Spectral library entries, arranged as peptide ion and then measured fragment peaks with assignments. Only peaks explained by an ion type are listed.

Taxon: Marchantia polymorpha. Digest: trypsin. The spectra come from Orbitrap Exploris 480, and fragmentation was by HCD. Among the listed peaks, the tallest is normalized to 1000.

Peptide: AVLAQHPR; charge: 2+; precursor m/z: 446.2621
143.118 | 987 a2
157.133 | 84 int LA-CO
171.113 | 464 b2
175.119 | 167 y1
185.129 | 56 int LA
272.172 | 364 y2
284.196 | 93 b3
304.667 | 126 y5^2+
361.208 | 142 y6^2+
409.229 | 225 y3
537.286 | 281 y4
591.302 | 62 y5-NH3
608.325 | 844 y5
704.385 | 100 y6-NH3
721.409 | 1000 y6
820.480 | 65 y7
Assignment confidence: 0.99

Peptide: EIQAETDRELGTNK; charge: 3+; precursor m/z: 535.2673
129.102 | 700 y1-H2O
130.086 | 170 y1-NH3
147.112 | 288 y1
172.107 | 67 int QA-CO
173.092 | 112 y3-NH3^2+
183.076 | 101 int AE-H2O
200.102 | 73 int QA
201.087 | 71 int AE
215.139 | 1000 a2
225.123 | 233 b2-H2O
242.149 | 67 int IQ
243.133 | 79 b2
244.129 | 119 y2-NH3
261.155 | 237 y2
273.119 | 111 int GTN
353.181 | 343 b3-H2O
362.203 | 67 y3
409.230 | 132 y7^2+
419.223 | 216 y4
424.218 | 57 b4-H2O
466.743 | 59 y8^2+
517.267 | 375 y9^2+
532.308 | 57 y5
572.780 | 148 y10-H2O^2+
581.787 | 288 y10^2+
608.299 | 111 y11-H2O^2+
617.306 | 755 y11^2+
672.824 | 554 y12-NH3^2+
681.336 | 264 y12^2+
915.448 | 63 y8-NH3
926.423 | 90 b8-NH3
1033.523 | 95 y9
1162.568 | 91 y10
1233.604 | 49 y11
Assignment confidence: 0.99

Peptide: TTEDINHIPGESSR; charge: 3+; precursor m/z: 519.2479
155.081 | 24 int PG
175.108 | 184 a2
175.119 | 36 y1
185.092 | 65 b2-H2O
203.102 | 145 b2
223.156 | 26 int HI-CO
224.114 | 24 int NH-CO
231.097 | 18 int TE
245.077 | 23 int ED
251.150 | 23 int HI
252.109 | 37 int NH
262.152 | 16 y2
284.124 | 30 int PGE
316.653 | 88 y6^2+
346.124 | 31 int TED
349.183 | 56 y3
365.193 | 60 int INH
406.182 | 19 b7^2+
441.725 | 17 y8^2+
447.175 | 22 b4
478.226 | 20 y4
480.222 | 31 int DINH
535.248 | 83 y5
612.802 | 33 y11^2+
614.287 | 32 y6-H2O
615.273 | 46 y6-NH3
632.299 | 1000 y6
668.816 | 20 y12-NH3^2+
674.295 | 17 b6
677.323 | 43 y12^2+
682.313 | 27 b13-H2O^2+
727.848 | 17 y13^2+
728.346 | 17 y13^2+ iso1
745.382 | 128 y7
783.368 | 23 a7
811.357 | 41 b7
882.443 | 67 y8
996.490 | 45 y9
Assignment confidence: 0.99

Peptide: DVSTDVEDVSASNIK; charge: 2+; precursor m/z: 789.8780
129.102 | 74 y1-H2O
130.086 | 52 y1-NH3
147.113 | 98 y1
161.092 | 63 int ST-CO
171.076 | 165 int ST-H2O
187.107 | 1000 a2
189.087 | 71 int ST
202.082 | 33 int SN
215.102 | 477 b2
217.082 | 51 int TD
229.118 | 27 int VE
260.197 | 54 y2
284.124 | 144 b3-H2O
286.103 | 156 int STD-H2O
298.140 | 41 int TDV-H2O
302.134 | 129 b3
304.113 | 319 int STD
316.151 | 35 int TDV
344.145 | 44 int DVE
360.152 | 31 int SASN
374.238 | 97 y3
375.187 | 40 a4
385.170 | 136 b4-H2O
403.180 | 86 b4
431.177 | 27 int EDVS
444.247 | 33 y4-NH3
459.172 | 29 int DVED
461.271 | 173 y4
500.199 | 94 b5-H2O
518.209 | 100 b5
532.307 | 151 y5
619.340 | 429 y6
718.409 | 197 y7
833.435 | 344 y8
944.467 | 94 y9-H2O
962.478 | 654 y9
1061.548 | 219 y10
1159.554 | 27 y11-NH3
1176.573 | 288 y11
1277.619 | 130 y12
1364.655 | 207 y13
Assignment confidence: 0.99